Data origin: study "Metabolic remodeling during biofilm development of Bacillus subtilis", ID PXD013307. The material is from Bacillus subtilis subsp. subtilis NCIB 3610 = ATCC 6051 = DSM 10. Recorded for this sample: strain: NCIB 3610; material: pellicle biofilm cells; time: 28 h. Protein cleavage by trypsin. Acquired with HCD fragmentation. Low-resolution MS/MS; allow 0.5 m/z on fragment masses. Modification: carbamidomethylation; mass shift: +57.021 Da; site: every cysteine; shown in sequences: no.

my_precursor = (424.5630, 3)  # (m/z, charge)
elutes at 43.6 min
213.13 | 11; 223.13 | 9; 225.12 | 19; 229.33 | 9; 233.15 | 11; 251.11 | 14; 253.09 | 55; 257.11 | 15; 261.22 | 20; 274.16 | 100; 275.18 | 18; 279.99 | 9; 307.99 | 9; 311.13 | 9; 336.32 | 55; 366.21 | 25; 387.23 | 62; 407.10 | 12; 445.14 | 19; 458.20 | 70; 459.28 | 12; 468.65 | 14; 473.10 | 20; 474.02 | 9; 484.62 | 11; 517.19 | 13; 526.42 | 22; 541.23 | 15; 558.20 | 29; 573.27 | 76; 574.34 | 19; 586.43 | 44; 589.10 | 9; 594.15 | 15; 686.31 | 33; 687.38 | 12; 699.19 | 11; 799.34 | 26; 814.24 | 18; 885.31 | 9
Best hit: GYDHILDAIVR
Assignment confidence: 0.99
Molecular formula: C57H90N16O17
Theoretical neutral mass: 1270.6670 Da
Error: +0.1 ppm
Share of listed intensity explained: 57%
Bonds covered: 8 of 10
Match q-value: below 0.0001
Protein's organism: Bacillus subtilis
Residues whose order the peaks leave open: G1-Y2, V10-R11
Peak labels: 274.16 [y2]; 573.27 [y5]; 458.20 [y4]; 387.23 [y3]; 686.31 [y6]; 799.34 [y7]; 526.42 [y9^2]; 473.10 [b4]; 574.34 [y5 M+1]; 445.14 [a4]; 814.24 [b7]; 257.11 [y2-17]; 468.65 [y8^2]; 459.28 [y4 M+1]; 687.38 [y6 M+1]; 699.19 [b6]; 885.31 [b8]; 307.99 [a3]